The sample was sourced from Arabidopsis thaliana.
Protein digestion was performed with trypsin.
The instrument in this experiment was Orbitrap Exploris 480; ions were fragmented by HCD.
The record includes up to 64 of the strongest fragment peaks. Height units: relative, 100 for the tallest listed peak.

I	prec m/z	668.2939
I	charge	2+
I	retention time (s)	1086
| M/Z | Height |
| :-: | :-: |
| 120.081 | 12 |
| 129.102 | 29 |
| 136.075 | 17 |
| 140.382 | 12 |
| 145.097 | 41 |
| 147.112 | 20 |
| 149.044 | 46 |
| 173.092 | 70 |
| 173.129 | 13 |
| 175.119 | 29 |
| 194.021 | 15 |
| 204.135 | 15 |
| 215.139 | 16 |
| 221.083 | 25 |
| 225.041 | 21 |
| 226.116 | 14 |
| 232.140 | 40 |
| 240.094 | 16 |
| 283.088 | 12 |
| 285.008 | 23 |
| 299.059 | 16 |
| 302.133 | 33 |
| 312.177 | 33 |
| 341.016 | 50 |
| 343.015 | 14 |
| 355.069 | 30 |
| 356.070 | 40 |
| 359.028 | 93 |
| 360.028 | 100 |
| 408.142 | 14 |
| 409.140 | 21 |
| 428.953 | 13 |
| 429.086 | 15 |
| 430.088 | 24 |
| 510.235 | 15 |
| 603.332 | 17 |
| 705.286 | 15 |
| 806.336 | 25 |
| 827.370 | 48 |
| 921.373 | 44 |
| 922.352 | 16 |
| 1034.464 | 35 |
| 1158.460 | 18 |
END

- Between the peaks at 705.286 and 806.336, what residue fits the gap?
  The difference is 101.050, which corresponds to threonine (T), residue mass 101.048.

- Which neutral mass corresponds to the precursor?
  1334.573 Da, calculated as (m/z − 1.00728) × 2.

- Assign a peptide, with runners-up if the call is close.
  TAEIDTYDDHR (99%)

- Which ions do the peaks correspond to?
  175.119: y1, 312.177: y2, 705.286: y5, 806.336: y6, 921.373: y7, 1034.464: y8, 173.092: b2, 302.133: b3, 145.097: a2, 136.075: immonium Y

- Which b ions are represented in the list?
  b2 and b3.